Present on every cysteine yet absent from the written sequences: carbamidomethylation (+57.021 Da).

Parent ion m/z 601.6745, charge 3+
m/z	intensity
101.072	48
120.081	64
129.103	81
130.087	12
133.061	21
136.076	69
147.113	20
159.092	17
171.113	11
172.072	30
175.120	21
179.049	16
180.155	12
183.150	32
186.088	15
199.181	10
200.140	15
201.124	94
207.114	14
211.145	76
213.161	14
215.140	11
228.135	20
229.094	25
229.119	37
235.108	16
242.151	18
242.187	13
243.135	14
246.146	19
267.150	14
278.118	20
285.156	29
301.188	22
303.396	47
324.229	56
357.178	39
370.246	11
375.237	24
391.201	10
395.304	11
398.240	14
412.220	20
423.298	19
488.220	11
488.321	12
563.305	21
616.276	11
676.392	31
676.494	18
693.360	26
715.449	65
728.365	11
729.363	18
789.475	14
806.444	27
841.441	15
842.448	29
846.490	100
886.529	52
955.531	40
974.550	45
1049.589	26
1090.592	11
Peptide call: NGGVGQLKYPLLSDLTK
Match probability: 0.99
Competing matches: none in contention
PTMs: none
Monoisotopic mass: 1801.9938 Da
Precursor mass error: +4.4 ppm
Share of listed intensity explained: 24%
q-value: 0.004
From protein: Thioredoxin-dependent peroxide reductase, mitochondrial (Prx3, Q9VEJ0)
Observed mass: 1802.002 Da
Residues the ladder does not order: N1-G2, V4-K8, S13-T16
Labelled peaks:
101.072	48	imm Q
120.081	64	n/a
129.103	81	y1-H2O
130.087	12	y1-NH3
133.061	21	n/a
136.076	69	imm Y
147.113	20	y1
159.092	17	n/a
171.113	11	n/a
172.072	30	b2
175.120	21	n/a
179.049	16	n/a
180.155	12	n/a
183.150	32	n/a
186.088	15	n/a
199.181	10	n/a
200.140	15	n/a
201.124	94	n/a
207.114	14	n/a
211.145	76	n/a
213.161	14	n/a
215.140	11	n/a
228.135	20	n/a
229.094	25	b3
229.119	37	n/a
235.108	16	n/a
242.151	18	n/a
242.187	13	n/a
243.135	14	n/a
246.146	19	n/a
267.150	14	n/a
278.118	20	n/a
285.156	29	n/a
301.188	22	n/a
303.396	47	n/a
324.229	56	n/a
357.178	39	n/a
370.246	11	n/a
375.237	24	n/a
391.201	10	n/a
395.304	11	n/a
398.240	14	n/a
412.220	20	n/a
423.298	19	n/a
488.220	11	n/a
488.321	12	n/a
563.305	21	y5
616.276	11	n/a
676.392	31	y6
676.494	18	n/a
693.360	26	n/a
715.449	65	n/a
728.365	11	n/a
729.363	18	n/a
789.475	14	y7
806.444	27	n/a
841.441	15	n/a
842.448	29	n/a
846.490	100	n/a
886.529	52	y8
955.531	40	n/a
974.550	45	n/a
1049.589	26	y9
1090.592	11	n/a

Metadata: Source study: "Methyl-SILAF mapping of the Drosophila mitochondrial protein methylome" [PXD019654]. The sample under study is from Drosophila melanogaster. The digestion used trypsin. Fragmentation mode: HCD.